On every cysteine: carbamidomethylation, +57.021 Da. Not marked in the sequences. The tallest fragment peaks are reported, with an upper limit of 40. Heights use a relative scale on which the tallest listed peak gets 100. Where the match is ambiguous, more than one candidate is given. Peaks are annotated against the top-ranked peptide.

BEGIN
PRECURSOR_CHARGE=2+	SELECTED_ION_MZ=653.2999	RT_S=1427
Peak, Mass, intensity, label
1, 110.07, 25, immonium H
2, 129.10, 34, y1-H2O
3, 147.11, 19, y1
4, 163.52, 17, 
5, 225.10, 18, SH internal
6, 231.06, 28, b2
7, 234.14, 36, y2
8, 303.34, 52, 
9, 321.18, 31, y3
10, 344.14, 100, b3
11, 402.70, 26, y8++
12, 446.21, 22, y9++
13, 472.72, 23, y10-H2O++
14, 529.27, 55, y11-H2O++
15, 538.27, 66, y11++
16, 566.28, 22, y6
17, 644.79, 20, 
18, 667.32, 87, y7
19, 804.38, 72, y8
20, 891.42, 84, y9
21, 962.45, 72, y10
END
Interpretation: DDLASHTSSASSK (99%)
Formula: C51H84N16O24 | Error: +0.6 ppm | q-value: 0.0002 | Measured neutral mass: 1304.585 Da | Order taken from the database: S8-A10

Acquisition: Peptides were generated by digestion with trypsin. Tandem mass spectra were obtained on Q Exactive HF.